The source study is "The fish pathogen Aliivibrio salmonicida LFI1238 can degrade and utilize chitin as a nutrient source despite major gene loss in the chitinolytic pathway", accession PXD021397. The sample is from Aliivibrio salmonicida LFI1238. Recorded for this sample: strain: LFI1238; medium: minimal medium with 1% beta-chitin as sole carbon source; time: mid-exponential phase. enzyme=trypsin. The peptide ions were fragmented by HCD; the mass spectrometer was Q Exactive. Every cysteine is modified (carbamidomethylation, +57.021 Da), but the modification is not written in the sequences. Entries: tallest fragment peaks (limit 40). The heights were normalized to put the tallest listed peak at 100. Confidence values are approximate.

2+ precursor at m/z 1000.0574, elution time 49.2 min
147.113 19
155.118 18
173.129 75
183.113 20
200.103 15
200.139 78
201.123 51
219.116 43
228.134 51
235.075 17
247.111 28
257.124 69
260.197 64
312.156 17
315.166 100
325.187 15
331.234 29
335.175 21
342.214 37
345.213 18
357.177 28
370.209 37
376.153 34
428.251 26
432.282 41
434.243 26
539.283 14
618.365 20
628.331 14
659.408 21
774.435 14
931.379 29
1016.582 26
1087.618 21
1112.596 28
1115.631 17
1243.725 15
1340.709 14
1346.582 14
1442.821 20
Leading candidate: SINLEAQKDILDNITAKL - 99%
Mods: none; Molecular formula: C87H151N23O30; Theoretical neutral mass: 1998.0997 Da; Mass error: +0.3 ppm; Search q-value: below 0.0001; Order not fixed by the main ion series: S1-I2, D9-I10, N13-I14, K17-L18
Annotated peaks:
260.20,y2
331.23,y3
432.28,y4
659.41,y6
774.44,y7
1115.63,y10
1243.73,y11
1442.82,y13
201.12,b2
315.17,b3
428.25,b4
628.33,b6
1112.60,b10
1340.71,b12
183.11,b2-H2O
539.28,b5-H2O
173.13,a2
200.10,int(AQ)
200.14,int(AK)
228.13,int(IN)
357.18,int(NLE)